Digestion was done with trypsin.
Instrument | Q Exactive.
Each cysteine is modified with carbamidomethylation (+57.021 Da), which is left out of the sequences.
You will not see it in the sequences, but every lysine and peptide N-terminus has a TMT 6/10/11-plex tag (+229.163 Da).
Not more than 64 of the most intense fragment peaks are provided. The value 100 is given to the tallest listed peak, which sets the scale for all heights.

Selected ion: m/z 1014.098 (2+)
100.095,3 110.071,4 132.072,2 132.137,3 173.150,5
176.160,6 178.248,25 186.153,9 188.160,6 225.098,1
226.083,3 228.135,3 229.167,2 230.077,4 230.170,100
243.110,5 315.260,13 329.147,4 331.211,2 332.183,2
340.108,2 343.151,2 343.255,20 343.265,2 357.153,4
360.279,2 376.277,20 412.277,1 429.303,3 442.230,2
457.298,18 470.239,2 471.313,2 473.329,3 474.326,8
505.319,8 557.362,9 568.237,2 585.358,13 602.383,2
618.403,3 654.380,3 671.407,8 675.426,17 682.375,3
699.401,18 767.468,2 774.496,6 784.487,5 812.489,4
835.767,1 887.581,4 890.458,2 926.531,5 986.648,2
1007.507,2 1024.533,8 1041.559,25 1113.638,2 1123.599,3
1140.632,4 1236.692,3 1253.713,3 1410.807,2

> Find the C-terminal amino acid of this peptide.
It is lysine (K).

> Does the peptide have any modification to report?
None to report.

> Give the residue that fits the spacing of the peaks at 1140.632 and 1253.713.
The spacing of 113.081 matches leucine or isoleucine (L/I), whose residue mass is 113.084.

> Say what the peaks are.
376.277 (y1); 505.319 (y2); 618.403 (y3); 675.426 (y4); 774.496 (y5); 887.581 (y6); 986.648 (y7); 343.255 (b1); 457.298 (b2); 585.358 (b3); 699.401 (b4); 812.489 (b5); 926.531 (b6); 1041.559 (b7); 1140.632 (b8); 1253.713 (b9); 682.375 (b4-NH3); 1024.533 (b7-NH3); 1123.599 (b8-NH3); 1236.692 (b9-NH3); 315.260 (a1); 429.303 (a2); 557.362 (a3); 671.407 (a4); 784.487 (a5); 228.135 (NL internal); 230.077 (ND internal); 243.110 (NQ internal); 329.147 (NDV internal); 357.153 (NQN internal); 442.230 (LNDV internal); 470.239 (NQNL internal); 230.170 (cleaved tag)

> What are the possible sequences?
{"LNQNLNDVLVGLEK": 0.99}

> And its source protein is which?
Myc box-dependent-interacting protein 1 (BIN1, O00499), residues 259 to 272.

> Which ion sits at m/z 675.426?
The peak at m/z 675.426 is the ion y4, which here means the last 4 residues (GLEK), charge 1+.

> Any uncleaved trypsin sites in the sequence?
Missed cleavages: none.